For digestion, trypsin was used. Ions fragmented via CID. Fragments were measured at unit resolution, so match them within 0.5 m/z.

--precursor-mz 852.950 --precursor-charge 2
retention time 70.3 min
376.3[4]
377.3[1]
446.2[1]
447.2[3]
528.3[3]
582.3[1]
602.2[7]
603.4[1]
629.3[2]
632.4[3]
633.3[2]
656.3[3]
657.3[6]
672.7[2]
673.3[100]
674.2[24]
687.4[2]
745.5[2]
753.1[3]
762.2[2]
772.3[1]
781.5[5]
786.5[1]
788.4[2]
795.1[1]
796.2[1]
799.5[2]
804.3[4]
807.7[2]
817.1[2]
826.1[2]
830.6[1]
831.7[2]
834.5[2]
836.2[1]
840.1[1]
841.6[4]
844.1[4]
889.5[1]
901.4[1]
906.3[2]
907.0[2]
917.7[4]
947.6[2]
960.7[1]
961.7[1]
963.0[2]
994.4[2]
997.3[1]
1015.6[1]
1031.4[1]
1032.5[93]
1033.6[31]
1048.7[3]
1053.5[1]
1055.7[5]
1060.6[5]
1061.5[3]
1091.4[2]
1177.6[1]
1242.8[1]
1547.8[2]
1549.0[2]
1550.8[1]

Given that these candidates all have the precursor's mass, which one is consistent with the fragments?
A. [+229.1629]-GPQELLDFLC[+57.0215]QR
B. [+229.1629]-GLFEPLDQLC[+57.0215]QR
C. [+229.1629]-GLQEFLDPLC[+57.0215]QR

Answer C: [+229.1629]-GLQEFLDPLC[+57.0215]QR.

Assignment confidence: 99%
Assigned peaks: y5 at 673.3, y6 at 788.4, b3 at 528.3, b4 at 657.3, b5 at 804.3, b6 at 917.7, b7 at 1032.5, y5-NH3 at 656.3, precursor-H2O^2+ at 844.1, y5 13C at 674.2, b7 13C at 1033.6